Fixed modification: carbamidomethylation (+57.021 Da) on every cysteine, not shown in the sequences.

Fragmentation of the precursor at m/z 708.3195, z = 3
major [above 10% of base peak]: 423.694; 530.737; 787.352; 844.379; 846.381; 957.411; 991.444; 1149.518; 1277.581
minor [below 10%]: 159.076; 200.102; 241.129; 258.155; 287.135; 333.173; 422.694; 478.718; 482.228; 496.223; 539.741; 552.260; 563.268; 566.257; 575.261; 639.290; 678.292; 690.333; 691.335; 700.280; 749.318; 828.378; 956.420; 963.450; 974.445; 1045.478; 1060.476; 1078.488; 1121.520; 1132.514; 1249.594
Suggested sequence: TRPESSEGFSAQPADTEGEK, 99%
Modifications: none | Elemental formula: C87H135N25O37 | Precursor error: -4.0 ppm | Share of listed intensity explained: 93% | Bond coverage: 11 of 19 | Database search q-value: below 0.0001 | Precursor neutral mass: 2121.937 Da | Order taken from the database: T1-R2, P3-E7, T16-E17, G18-K20
Identified fragments: [(159.076, "internal-SA"), (200.102, "internal-AQ"), (241.129, "b2-NH3"), (258.155, "b2"), (287.135, "internal-SAQ"), (333.173, "y3"), (422.694, "b8^2"), (423.694, "y8^2"), (478.718, "y9-H2O^2"), (496.223, "b9^2"), (530.737, "b10-H2O^2"), (539.741, "b10^2"), (563.268, "y5"), (566.257, "b11-H2O^2"), (575.261, "b11^2"), (639.290, "b12^2"), (678.292, "y6"), (749.318, "y7"), (787.352, "b7"), (828.378, "y8-H2O"), (844.379, "b8"), (846.381, "y8"), (956.420, "y9-H2O"), (957.411, "y9-NH3"), (963.450, "a9"), (974.445, "y9"), (991.444, "b9"), (1045.478, "y10"), (1060.476, "b10-H2O"), (1078.488, "b10"), (1121.520, "a11"), (1132.514, "y11"), (1149.518, "b11"), (1277.581, "b12")]

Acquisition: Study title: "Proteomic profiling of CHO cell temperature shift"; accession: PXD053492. Organism(s): Cricetulus griseus. Cells were lysed in RIPA buffer with sonication, then digested with trypsin by semi-automated SP3. Peptides were separated by nano C18 reversed-phase LC with a 150 min gradient and analysed by Orbitrap DDA (top 20 HCD) in positive mode. Experimental condition: strain: CHO-K1 (monoclonal antibody producing); material: cells; medium: SFM-II; treatment: temperature shift to 31 °C. Protease: trypsin. Fragment spectra were generated by HCD and measured on Orbitrap Eclipse.